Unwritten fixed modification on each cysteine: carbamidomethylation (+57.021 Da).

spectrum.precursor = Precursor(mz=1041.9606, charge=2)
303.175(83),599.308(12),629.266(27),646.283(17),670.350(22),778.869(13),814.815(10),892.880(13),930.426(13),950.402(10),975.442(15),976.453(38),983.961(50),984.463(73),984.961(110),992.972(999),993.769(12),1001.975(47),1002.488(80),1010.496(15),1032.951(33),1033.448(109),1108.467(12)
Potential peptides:
1. KGNEAVAS(ph)RDLSENNDQR, 0.90
PTMs: phosphorylation on S8 | Calculated mass: 2081.9127 Da | Precursor error: -2.9 ppm | Share of listed intensity explained: 73% | Source protein: Golgi membrane protein 1 (GOLM1, Q8NBJ4)
Peaks accounted for:
992.97: parent-98^2+
1033.45: parent-17^2+
303.18: y2
1032.95: parent-18^2+
670.35: b7
646.28: y5
975.44: y8
1010.50: b10-98
778.87: y14-98^2+
1108.47: b10
599.31: b6

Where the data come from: The sample was prepared from Homo sapiens. The sample was digested using trypsin. For these measurements the instrument was autoflex.